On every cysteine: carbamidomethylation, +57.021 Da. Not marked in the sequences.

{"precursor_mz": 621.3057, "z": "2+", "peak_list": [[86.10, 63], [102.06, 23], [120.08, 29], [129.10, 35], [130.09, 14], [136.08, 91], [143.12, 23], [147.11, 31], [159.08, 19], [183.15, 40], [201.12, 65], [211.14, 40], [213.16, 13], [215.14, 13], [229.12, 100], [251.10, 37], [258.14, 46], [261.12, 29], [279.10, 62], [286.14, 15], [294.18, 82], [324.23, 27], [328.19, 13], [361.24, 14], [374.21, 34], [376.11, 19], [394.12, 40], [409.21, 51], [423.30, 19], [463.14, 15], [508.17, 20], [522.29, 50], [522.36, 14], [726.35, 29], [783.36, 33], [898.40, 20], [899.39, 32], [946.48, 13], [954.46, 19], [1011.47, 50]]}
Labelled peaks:
y1+	147.11
y2+	294.18
y3+	409.21
y4+	522.29
b2+	279.10
b3+	394.12
b4+	508.17
y1-H2O+	129.10
y1-NH3+	130.09
y8-NH3+	946.48
b3-H2O+	376.11
a2+	251.10
int. ID-CO	201.12
int. IV	213.16
int. ID	229.12
int. VID	328.19
imm. L/I	86.10
imm. F	120.08
imm. Y	136.08
Proposed peptide: (fo)-SYDNIVIDFK
Confidence: 65%
Not ruled out: S(fo)YDNIVIDFK - 20%
The doubt is over which residue is modified.
Observed mass: 1240.597 Da

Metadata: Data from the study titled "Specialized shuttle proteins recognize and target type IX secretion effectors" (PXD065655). Organism(s): Flavobacterium johnsoniae. Sample conditions: strain: CJ1827 (streptomycin-resistant derivative of ATCC 17061); material: cell lysate; medium: Casitone Yeast Extract (CYE); extract: anti-GFP co-immunoprecipitation after DSSO cross-linking. Digested with trypsin. Acquired on Q Exactive Plus. The peak lists were processed by MaxQuant, which moves fragments of known charge to their 1+ m/z.